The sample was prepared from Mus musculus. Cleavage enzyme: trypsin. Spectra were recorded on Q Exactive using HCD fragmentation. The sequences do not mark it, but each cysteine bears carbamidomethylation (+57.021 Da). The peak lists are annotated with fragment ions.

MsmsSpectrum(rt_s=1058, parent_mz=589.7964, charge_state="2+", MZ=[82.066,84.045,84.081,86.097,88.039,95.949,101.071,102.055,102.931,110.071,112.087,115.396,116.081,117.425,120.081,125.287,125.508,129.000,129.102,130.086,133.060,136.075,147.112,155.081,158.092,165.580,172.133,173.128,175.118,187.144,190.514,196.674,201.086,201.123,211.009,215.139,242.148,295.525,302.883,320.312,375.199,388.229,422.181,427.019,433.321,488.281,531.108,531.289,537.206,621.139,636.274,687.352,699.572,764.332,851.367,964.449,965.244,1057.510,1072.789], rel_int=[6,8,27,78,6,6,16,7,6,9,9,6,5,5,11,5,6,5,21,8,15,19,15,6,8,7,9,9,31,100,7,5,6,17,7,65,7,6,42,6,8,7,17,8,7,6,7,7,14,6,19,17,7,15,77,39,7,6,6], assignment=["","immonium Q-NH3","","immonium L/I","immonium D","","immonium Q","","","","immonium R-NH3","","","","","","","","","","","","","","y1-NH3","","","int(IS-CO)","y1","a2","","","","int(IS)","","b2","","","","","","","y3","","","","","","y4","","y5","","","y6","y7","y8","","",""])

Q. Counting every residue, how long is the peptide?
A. Number of residues: 10.

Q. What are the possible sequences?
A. TLISQVDSCR (99%)

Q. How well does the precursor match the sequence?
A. Compared with the calculated m/z (589.7953), the error amounts to +1.8 ppm.

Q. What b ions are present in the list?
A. b2.

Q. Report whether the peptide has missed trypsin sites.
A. Missed cleavages: none.